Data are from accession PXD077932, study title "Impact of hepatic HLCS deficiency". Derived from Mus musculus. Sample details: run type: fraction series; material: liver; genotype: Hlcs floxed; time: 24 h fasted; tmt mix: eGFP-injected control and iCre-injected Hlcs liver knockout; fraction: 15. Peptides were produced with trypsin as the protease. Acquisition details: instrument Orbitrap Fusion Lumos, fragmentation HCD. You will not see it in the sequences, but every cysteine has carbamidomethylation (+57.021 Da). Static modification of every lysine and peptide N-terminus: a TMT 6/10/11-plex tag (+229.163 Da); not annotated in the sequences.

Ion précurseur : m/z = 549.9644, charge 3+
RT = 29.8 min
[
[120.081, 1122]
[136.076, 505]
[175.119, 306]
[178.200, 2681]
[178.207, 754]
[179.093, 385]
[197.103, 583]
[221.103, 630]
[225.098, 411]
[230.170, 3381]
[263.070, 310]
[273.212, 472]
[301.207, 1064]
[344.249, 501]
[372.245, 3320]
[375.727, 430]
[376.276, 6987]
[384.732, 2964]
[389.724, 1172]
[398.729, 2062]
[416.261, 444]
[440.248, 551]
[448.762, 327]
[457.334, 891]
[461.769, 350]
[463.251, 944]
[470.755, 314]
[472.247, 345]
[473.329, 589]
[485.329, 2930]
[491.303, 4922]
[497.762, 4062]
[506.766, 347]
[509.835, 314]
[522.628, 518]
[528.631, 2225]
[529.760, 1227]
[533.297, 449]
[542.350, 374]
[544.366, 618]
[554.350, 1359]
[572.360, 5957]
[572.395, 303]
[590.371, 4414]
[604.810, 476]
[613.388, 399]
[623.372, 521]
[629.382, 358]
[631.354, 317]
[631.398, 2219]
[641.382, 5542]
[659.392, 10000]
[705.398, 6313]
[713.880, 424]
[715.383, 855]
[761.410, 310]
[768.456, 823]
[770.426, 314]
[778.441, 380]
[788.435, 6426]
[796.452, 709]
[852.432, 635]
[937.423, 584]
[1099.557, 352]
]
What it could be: {"AAISSHM(+15.99)DVDK": 0.99}
Precursor error: +0.6 ppm
Bond coverage: 10 of 10
Protein: Aldehyde dehydrogenase 1A1 (Aldh1a1, P24549)
Protein positions: 231-241
Protein's organism: Mus musculus
Residues whose order the peaks leave open: none
Fragment matches: 659.392: b5+; 376.276: y1+; 788.435: y5-CH4SO+; 705.398: y4+; 572.360: b4+; 641.382: b5-H2O+; 491.303: y2+; 590.371: y3+; 230.170: intact tag; 372.245: b2+; 485.329: b3+; 528.631: parent-CH4SO+++; 631.398: a5+; 398.729: b6++; 554.350: b4-H2O+; 529.760: b8++; 389.724: b6-H2O++; 301.207: b1+; 457.334: a3+; 768.456: a6+; 796.452: b6+; 852.432: y5+; 544.366: a4+; 197.103: internal SH-CO; 344.249: a2+; 273.212: a1+; 225.098: internal SH; 778.441: b6-H2O+; 1099.557: y8-CH4SO+; 472.247: b7++; 263.070: internal M(+15.99)D